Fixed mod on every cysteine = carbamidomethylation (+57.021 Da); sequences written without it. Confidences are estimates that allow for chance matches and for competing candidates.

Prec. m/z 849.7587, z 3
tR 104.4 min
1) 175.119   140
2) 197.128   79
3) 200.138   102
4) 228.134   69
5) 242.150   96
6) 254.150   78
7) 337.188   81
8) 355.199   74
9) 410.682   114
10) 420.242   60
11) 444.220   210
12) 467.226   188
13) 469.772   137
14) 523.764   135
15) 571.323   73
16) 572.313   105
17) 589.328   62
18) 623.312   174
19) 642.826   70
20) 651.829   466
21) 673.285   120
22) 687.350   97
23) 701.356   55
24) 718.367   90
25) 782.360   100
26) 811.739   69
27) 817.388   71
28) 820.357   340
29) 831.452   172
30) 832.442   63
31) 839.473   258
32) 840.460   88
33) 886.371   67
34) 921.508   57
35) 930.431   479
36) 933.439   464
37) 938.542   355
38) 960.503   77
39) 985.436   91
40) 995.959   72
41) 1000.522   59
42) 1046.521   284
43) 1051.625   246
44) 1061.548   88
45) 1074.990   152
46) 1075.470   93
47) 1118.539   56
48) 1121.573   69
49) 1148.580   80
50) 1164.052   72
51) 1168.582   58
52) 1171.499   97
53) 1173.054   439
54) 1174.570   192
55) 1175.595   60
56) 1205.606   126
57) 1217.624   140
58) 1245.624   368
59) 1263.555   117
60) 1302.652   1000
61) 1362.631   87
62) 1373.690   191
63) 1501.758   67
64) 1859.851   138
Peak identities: 175.119 y(1), 242.150 int LQ, 410.682 b(7) 2+, 467.226 b(8) 2+, 523.764 b(9) 2+, 571.323 y(5)-H2O, 572.313 y(5)-NH3, 589.328 y(5), 623.312 b(11) 2+, 642.826 y(12)-H2O 2+, 651.829 y(12) 2+, 673.285 b(6), 687.350 y(13) 2+, 701.356 y(6)-NH3, 718.367 y(6), 820.357 b(7), 831.452 y(7), 933.439 b(8), 960.503 y(8), 1046.521 b(9), 1061.548 y(9), 1148.580 y(10), 1174.570 b(10), 1205.606 y(11), 1217.624 a(11), 1245.624 b(11), 1302.652 y(12), 1373.690 y(13), 1501.758 y(14)
Match: RGDESQFLLQAPGSTELEELTAR
Match confidence: firm, 99%
Modified residues: none
Formula: C108H175N31O40
Monoisotopic mass: 2546.2613 Da
Precursor mass error: -2.7 ppm
Organism: Cricetulus griseus
Measured neutral mass: 2546.254 Da
Order not shown by the fragments: R1-Q6, E19-A22

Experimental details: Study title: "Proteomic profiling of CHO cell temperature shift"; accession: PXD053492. Species sampled: Cricetulus griseus. The study asks how lowering culture temperature changes the proteome of a monoclonal antibody-producing CHO-K1 cell line. Shake-flask cultures were grown at 37 °C, and after 48 h some flasks were shifted to 31 °C while the others stayed at 37 °C. Cells were sampled for label-free LC-MS/MS proteomics. Sample details: strain: CHO-K1 (monoclonal antibody producing); material: cells; medium: SFM-II; treatment: 37 °C (no shift). The proteins had been digested by trypsin. Instrument: Orbitrap Eclipse; fragmentation: HCD.